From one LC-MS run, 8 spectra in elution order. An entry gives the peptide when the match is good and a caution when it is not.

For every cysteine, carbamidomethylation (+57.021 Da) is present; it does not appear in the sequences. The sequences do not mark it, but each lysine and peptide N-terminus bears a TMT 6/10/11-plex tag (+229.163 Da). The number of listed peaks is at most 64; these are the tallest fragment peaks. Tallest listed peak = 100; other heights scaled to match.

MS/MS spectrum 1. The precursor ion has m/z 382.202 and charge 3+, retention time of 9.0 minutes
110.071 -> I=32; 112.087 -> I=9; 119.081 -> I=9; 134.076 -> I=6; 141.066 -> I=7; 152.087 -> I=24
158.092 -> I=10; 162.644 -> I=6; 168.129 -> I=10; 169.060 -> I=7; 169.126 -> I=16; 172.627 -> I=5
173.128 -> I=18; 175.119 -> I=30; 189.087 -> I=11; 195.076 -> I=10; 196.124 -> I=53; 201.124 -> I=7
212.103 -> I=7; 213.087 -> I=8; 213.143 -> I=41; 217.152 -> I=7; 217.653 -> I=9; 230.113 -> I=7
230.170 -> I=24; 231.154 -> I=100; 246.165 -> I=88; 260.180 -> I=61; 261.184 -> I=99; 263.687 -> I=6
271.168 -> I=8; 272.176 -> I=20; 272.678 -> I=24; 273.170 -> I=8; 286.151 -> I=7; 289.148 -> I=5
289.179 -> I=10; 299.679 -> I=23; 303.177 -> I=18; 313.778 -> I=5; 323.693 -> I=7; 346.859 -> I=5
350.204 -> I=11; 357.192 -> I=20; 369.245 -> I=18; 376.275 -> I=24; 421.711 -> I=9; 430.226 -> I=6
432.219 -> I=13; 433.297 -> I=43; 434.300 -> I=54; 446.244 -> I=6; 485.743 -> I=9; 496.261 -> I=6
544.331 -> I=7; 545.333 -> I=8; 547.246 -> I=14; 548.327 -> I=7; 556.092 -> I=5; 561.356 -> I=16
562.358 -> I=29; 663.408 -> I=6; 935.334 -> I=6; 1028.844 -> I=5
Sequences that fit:
#1 RPDDEQR [0.90]
Mods: only the fixed ones; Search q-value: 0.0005; From protein: RAB11-binding protein RELCH (Relch, Q148V7); Residues the ladder does not order: R1-D3
Annotated peaks: 175.119: y1, 230.170: intact tag, 299.679: b3^2+, 357.192: b4^2+, 303.177: y2, 547.246: y4, 432.219: y3, 158.092: y1-17, 112.087: imm. R-17, 485.743: b6^2+, 421.711: b5^2+, 286.151: y2-17

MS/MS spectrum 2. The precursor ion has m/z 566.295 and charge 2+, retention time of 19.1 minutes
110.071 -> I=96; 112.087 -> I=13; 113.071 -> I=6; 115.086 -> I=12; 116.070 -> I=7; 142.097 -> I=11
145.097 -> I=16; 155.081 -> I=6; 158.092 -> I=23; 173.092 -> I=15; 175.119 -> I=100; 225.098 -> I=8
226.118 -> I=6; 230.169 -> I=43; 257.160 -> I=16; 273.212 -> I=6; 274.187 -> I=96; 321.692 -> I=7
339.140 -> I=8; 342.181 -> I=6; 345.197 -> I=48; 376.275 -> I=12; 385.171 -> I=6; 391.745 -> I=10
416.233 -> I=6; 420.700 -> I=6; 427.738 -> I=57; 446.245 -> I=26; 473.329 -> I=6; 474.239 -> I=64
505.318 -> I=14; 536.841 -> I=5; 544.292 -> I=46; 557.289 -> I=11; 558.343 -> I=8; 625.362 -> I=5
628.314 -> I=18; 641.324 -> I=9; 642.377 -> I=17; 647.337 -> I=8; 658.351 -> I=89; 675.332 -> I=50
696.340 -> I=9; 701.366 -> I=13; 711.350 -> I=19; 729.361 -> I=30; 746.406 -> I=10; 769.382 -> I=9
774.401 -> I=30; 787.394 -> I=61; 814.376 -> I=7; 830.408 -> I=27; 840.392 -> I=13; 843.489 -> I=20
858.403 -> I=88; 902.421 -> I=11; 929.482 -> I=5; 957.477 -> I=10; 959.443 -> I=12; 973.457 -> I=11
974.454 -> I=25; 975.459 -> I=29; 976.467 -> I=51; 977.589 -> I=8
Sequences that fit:
#1 DEPGTEVR [0.99]
Mods: only the fixed ones; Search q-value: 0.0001; From protein: Acetyl-coenzyme A synthetase 2-like, mitochondrial (Acss1, Q99NB1); Residues the ladder does not order: P3-G4
Annotated peaks: 175.119: y1, 274.187: y2, 658.351: y6, 858.403: b6, 474.239: b2, 787.394: y7, 345.197: b1, 230.169: intact tag, 729.361: b5, 830.408: a6, 446.245: a2, 158.092: y1-17, 711.350: b5-18, 628.314: b4, 257.160: y2-17, 840.392: b6-18, 701.366: a5, 112.087: imm. R-17, 557.289: precursor-18^2+, 957.477: b7, 769.382: y7-18, 641.324: y6-17, 385.171: internal EPGT, 155.081: internal PG, 929.482: a7

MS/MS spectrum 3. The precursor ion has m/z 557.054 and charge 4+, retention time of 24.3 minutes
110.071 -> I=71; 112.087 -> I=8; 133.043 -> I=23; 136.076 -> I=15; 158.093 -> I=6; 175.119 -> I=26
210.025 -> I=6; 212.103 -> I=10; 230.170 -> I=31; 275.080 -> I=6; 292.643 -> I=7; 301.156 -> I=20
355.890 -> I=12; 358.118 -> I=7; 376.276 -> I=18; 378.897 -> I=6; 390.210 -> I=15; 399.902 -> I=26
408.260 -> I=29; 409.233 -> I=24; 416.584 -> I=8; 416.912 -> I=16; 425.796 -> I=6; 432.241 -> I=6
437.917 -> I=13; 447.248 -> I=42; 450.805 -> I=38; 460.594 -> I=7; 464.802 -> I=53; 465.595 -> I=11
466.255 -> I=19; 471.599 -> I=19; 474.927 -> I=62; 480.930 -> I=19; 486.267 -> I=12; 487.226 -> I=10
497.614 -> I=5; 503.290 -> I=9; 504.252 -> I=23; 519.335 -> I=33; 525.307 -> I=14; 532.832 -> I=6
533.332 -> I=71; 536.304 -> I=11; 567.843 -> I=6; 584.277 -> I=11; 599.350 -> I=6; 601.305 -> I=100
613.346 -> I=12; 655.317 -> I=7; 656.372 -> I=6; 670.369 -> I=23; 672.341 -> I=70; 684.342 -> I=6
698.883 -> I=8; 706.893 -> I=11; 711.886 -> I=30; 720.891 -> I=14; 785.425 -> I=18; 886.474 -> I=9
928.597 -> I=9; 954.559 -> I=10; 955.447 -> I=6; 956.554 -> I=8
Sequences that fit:
#1 KNNIHCNTIAPNAGSR [0.99]
Mods: only the fixed ones; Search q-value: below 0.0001; From protein: Peroxisomal multifunctional enzyme type 2 (Hsd17b4, P51660); Residues the ladder does not order: K1-N3, A13-S15
Annotated peaks: 601.305: y6, 533.332: b5^2+, 110.071: imm. H, 672.341: y7, 464.802: b4^2+, 447.248: b7^3+, 230.170: intact tag, 711.886: b8-18^2+, 408.260: b3^2+, 175.119: y1, 409.233: b6^3+, 504.252: y5, 670.369: b7^2+, 133.043: imm. C(cam), 301.156: y6^2+, 480.930: b8^3+, 785.425: y8, 390.210: y4, 720.891: b8^2+, 613.346: b6^2+, 355.890: b5^3+, 584.277: y6-17, 212.103: internal PN, 487.226: y5-17, 886.474: y9, 928.597: b4, 112.087: imm. R-17, 292.643: y6-17^2+, 655.317: y7-17, 158.093: y1-17, 275.080: internal CN

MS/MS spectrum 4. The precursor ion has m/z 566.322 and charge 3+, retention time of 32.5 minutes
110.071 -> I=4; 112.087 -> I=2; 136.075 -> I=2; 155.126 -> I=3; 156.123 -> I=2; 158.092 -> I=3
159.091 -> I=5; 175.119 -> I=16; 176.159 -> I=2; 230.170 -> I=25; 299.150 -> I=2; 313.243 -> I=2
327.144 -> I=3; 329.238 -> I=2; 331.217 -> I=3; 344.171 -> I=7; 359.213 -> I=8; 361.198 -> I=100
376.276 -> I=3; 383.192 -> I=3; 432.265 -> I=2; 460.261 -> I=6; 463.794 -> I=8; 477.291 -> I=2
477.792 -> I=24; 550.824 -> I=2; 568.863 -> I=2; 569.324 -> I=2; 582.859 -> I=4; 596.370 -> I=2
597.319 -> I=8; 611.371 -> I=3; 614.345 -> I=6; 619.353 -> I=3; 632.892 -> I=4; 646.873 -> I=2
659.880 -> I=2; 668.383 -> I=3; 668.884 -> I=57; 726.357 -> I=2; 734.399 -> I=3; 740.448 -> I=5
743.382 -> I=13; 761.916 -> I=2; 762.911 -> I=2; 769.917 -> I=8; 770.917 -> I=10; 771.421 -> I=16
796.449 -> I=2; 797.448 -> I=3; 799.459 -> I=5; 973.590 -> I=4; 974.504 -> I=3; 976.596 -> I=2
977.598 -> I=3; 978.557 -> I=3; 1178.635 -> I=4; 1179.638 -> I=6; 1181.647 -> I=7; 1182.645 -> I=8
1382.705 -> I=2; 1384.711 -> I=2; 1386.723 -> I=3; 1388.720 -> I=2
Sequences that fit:
#1 ETHKPLGDWR [0.99]
Mods: only the fixed ones; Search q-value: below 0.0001; From protein: Delta-1-pyrroline-5-carboxylate dehydrogenase, mitochondrial (Aldh4a1, Q8CHT0); Residues the ladder does not order: P5-L6
Annotated peaks: 361.198: y2, 668.884: b8^2+, 230.170: intact tag, 477.792: b4^2+, 175.119: y1, 743.382: y6, 359.213: b1, 597.319: b3, 344.171: y2-17, 460.261: b2, 159.091: imm. W, 110.071: imm. H, 582.859: b6^2+, 383.192: internal PLGD, 331.217: a1, 619.353: y8^2+, 158.092: y1-17, 611.371: b7^2+, 569.324: a3, 112.087: imm. R-17, 761.916: b9^2+, 726.357: y6-17, 550.824: y7^2+, 432.265: a2, 659.880: b8-18^2+, 596.370: internal THK

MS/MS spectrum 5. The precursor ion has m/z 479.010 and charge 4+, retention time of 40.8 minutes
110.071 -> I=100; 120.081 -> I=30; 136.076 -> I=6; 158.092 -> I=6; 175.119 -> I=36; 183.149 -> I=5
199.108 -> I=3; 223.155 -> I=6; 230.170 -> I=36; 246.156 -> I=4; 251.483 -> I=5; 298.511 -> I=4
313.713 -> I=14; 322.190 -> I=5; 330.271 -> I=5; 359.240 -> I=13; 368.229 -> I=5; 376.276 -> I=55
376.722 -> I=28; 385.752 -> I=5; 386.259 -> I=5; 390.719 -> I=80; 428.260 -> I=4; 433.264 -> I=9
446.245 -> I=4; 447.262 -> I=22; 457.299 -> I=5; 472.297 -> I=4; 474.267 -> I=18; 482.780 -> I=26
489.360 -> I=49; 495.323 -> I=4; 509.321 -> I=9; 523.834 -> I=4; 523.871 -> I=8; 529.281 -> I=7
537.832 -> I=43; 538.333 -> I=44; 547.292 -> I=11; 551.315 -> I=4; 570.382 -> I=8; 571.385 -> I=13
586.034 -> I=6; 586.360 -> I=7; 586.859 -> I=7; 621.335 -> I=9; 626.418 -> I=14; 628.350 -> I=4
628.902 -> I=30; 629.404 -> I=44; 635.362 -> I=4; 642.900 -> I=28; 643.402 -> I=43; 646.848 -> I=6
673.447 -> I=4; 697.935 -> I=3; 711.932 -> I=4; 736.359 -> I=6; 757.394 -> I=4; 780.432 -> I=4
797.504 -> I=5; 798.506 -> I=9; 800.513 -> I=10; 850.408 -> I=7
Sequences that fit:
#1 RGEAHLAVNDFDLAR [0.99]
Mods: only the fixed ones; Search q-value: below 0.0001; From protein: Peptidyl-prolyl cis-trans isomerase FKBP4 (Fkbp4, P30416); Residues the ladder does not order: R1-A4
Annotated peaks: 110.071: imm. H, 390.719: b5^2+, 230.170: intact tag, 175.119: y1, 120.081: imm. F, 482.780: b7^2+, 447.262: b6^2+, 474.267: y4, 359.240: y3, 621.335: y5, 850.408: y7, 736.359: y6, 646.848: b10^2+, 158.092: y1-17, 322.190: b4^2+, 780.432: b5, 246.156: y2, 298.511: b6^3+

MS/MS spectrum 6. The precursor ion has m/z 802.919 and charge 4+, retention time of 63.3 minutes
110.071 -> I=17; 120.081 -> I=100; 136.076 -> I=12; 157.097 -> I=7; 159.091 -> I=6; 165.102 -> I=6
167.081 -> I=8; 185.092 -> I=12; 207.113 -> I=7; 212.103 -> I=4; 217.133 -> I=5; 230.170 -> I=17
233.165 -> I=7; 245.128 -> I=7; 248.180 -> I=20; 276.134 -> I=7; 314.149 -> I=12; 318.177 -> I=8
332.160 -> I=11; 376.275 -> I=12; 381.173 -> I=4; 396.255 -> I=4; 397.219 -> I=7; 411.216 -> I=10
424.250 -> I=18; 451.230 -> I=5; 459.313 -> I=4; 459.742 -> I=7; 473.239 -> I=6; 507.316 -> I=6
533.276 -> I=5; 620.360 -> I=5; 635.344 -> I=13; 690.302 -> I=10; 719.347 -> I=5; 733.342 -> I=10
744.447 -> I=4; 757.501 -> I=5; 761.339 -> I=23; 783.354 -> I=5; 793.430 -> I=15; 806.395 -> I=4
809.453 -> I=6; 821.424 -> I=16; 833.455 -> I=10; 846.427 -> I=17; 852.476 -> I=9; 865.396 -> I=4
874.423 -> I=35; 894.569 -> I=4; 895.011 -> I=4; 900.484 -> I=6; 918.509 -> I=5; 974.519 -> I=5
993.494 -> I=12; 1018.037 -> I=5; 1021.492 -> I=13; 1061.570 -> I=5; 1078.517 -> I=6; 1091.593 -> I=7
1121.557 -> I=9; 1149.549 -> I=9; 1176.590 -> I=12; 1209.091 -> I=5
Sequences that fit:
#1 HIGSIDPNCSVSDVVKDAYDMAK [0.60]
Annotated peaks: 110.071: imm. H, 230.170: intact tag, 376.275: y1, 136.076: imm. Y, 852.476: b6, 1121.557: y16-18^2+, 900.484: y12^2+, 806.395: b13^2+

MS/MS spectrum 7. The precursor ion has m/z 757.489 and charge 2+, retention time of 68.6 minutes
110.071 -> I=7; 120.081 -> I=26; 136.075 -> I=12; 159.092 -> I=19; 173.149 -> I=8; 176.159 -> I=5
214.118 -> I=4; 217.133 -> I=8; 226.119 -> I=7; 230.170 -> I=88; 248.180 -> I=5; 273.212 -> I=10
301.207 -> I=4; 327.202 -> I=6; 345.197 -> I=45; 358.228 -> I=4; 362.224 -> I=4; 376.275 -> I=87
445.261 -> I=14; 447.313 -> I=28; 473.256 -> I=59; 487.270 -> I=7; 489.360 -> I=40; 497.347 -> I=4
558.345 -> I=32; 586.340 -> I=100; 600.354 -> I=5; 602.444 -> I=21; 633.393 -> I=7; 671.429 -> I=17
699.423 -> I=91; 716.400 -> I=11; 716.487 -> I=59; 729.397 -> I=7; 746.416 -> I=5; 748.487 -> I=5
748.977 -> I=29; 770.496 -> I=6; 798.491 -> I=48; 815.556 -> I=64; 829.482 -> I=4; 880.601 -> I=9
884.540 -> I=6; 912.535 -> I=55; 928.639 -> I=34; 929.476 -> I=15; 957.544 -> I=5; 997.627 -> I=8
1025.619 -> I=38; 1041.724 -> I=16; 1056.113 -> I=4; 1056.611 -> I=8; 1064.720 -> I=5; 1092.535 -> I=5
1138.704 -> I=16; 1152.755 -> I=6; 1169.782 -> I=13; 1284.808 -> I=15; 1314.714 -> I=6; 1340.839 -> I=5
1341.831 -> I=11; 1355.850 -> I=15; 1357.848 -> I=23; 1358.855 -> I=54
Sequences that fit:
#1 DQLIVNLLK [0.99]
Mods: only the fixed ones; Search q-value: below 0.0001; From protein: L-lactate dehydrogenase A chain (Ldha, P06151); Residues the ladder does not order: none
Annotated peaks: 586.340: b3, 699.423: b4, 230.170: intact tag, 376.275: y1, 815.556: y5, 473.256: b2, 716.487: y4, 912.535: b6, 798.491: b5, 345.197: b1, 489.360: y2, 1025.619: b7, 928.639: y6, 558.345: a3, 748.977: precursor-17^2+, 602.444: y3, 671.429: a4, 1041.724: y7, 1138.704: b8, 445.261: a2, 1169.782: y8, 997.627: a7, 770.496: a5, 884.540: a6, 327.202: internal IVN, 1152.755: y8-17, 748.487: precursor-18^2+, 214.118: internal VN
Probably co-isolated: VAMANIQPQMLVAGATSIAR [z=3] - 716.400: b5, 746.416: y8, 829.482: b6, 957.544: b7, 1314.714: y13

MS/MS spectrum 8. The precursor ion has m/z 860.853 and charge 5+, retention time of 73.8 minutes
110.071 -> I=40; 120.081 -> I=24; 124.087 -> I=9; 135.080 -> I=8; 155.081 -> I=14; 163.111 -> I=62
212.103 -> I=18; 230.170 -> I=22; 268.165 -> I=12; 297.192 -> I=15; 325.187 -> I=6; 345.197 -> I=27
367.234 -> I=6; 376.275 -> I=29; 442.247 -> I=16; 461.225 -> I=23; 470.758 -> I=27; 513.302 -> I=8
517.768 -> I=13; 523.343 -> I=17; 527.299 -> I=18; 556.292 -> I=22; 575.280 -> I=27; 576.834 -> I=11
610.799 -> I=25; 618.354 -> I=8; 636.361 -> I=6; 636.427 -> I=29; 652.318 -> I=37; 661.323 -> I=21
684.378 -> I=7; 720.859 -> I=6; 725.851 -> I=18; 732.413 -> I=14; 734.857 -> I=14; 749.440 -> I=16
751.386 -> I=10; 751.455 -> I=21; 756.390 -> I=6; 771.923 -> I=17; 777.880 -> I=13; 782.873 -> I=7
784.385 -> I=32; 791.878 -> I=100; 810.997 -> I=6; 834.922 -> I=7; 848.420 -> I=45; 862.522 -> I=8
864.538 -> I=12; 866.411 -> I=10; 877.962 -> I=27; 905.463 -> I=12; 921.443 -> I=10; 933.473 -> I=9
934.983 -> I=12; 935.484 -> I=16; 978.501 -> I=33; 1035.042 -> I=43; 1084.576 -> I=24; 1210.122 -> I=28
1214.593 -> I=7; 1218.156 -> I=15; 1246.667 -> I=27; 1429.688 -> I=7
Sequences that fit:
#1 DPNPMHIDATFNIIGPGLVLSNPDRPCHQIDLFK [0.99]
Mods: only the fixed ones; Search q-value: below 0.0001; From protein: Glycine amidinotransferase, mitochondrial (Gatm, Q9D964); Residues the ladder does not order: P4-M5, P16-L18, P23-D24, R25-Q29
Annotated peaks: 791.878: b12^2+, 848.420: b13^2+, 1035.042: y15^2+, 110.071: imm. H, 652.318: b10-18^2+, 978.501: y14^2+, 784.385: b5, 376.275: y1, 636.427: y3, 575.280: b8^2+, 1246.667: y20^2+, 877.962: y12^2+, 345.197: b1, 610.799: b9^2+, 120.081: imm. F, 1084.576: y16^2+, 461.225: b6^2+, 230.170: intact tag, 556.292: b3, 751.455: y4, 661.323: b10^2+, 212.103: internal PN, 725.851: b11-18^2+, 771.923: y10^2+, 523.343: y2, 935.484: y13^2+ 13C, 442.247: b2, 1218.156: y19^2+, 155.081: internal GP, 734.857: b11^2+, 517.768: b7^2+, 864.538: y5, 934.983: y13^2+, 268.165: internal IGP, 921.443: b6, 933.473: b15^2+, 782.873: b12-18^2+, 756.390: a5, 367.234: internal PGLV, 325.187: internal IGPG

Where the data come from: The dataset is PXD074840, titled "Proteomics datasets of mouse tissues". Sampled organism(s): Mus musculus. Protein cleavage by trypsin. Recorded with HCD fragmentation (instrument: Orbitrap Exploris 240).